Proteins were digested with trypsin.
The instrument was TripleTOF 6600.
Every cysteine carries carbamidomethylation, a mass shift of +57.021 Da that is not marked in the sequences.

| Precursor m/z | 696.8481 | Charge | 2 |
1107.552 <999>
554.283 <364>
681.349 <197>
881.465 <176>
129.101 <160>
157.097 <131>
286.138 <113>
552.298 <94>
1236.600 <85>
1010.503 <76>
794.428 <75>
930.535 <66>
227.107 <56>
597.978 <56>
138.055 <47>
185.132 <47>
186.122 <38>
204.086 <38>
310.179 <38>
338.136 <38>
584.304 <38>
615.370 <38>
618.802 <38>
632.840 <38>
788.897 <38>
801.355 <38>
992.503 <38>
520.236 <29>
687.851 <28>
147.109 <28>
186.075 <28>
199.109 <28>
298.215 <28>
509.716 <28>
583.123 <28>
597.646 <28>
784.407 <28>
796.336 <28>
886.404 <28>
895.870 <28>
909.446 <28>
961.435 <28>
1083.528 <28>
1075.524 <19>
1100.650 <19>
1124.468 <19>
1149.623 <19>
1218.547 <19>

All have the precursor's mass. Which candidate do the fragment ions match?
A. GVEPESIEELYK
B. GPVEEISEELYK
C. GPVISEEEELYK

Option A, GVEPESIEELYK. The b and y ion matches total 13 for A, 6 for B and 4 for C.

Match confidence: almost certain, 99%
Annotated peaks: a2 (129.101), b2 (157.097), b3 (286.138), y2 (310.179), y4 (552.298), y9++ (554.283), y10++ (618.802), y5 (681.349), parent-H2O++ (687.851), y6 (794.428), y7 (881.465), y8-H2O (992.503), y8 (1010.503), b10 (1083.528), y9 (1107.552), y10 (1236.600)